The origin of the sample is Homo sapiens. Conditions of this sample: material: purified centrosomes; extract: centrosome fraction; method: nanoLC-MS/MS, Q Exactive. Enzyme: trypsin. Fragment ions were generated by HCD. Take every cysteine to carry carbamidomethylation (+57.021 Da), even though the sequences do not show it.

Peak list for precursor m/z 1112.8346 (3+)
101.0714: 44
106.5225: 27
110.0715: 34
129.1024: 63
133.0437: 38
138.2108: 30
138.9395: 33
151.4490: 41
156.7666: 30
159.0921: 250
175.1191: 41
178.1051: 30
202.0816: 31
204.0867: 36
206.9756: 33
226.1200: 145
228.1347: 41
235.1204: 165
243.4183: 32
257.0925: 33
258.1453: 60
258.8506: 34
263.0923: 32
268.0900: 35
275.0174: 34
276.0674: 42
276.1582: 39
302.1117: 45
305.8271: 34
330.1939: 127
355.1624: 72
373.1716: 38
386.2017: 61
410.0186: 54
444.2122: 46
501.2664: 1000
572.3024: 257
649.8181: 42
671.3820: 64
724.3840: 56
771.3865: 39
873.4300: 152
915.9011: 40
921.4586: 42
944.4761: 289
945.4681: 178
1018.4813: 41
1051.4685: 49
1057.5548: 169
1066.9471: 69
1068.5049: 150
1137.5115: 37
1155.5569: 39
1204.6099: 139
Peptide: HPLFTQSQESSCDQNADWFIASDVAPQEK with an M+1 precursor
Probability correct: 80%
Lower-ranked matches: HPLFTQSQESSCDQN(+0.98)ADWFIASDVAPQEK [5%]
Protein's organism: Homo sapiens
Fragment matches, taking the likeliest candidate:
ion	m/z
y2 +EK	276.1582
y4 +PQ	501.2664
y5 +A	572.3024
y6 +V	671.3820
y8 +SD	873.4300
y9 +A	944.4761
y10 +I	1057.5548
y11 +F	1204.6099
b2 +HP	235.1204
b6	724.3840
b9 +SQE	1068.5049
b10 +S	1155.5569
b16 2+	915.9011
y1-H2O	129.1024
y2-H2O	258.1453
y3-H2O	386.2017
b3-H2O	330.1939
b8-H2O	921.4586
b9-NH3	1051.4685
b10-H2O	1137.5115
PQ internal	226.1200
CD internal	276.0674
PQE internal	355.1624
ASDV internal	373.1716
imm Q	101.0714
imm H	110.0715
imm C(cam)	133.0437
imm W	159.0921